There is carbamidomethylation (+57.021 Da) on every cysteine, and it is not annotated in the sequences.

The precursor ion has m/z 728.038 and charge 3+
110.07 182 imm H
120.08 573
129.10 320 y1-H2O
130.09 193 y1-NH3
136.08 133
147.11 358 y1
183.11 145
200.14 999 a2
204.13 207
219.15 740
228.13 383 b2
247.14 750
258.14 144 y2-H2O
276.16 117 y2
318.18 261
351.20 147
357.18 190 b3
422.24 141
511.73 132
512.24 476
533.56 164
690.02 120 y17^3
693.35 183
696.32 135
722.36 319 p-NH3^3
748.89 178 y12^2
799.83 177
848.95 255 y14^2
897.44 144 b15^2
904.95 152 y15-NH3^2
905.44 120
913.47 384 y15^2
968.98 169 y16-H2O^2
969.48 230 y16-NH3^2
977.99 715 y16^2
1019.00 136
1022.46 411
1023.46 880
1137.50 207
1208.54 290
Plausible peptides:
* NLEESLHDKERLAEEIEK: 90%
PTMs: none
Elemental formula: C92H152N26O35
Explained intensity: 46%
Bonds covered: 8 of 17
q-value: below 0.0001
Source protein: Liprin-alpha-2 (PPFIA2, O75334)
Residues: 507-524
Taxon: Homo sapiens
Precursor neutral mass: 2181.092 Da
Residues the ladder does not order: S5-L6, H7-E15

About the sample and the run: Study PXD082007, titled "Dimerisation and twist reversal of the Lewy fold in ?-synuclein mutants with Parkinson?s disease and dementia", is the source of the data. The specimen is from Homo sapiens. Recorded for this sample: material: brain; extract: sarkosyl-insoluble fraction; clinical group: Parkinson's disease; method: label-free LC-MS/MS, Q Exactive Plus. Proteins were proteolysed with trypsin. Fragmentation = HCD.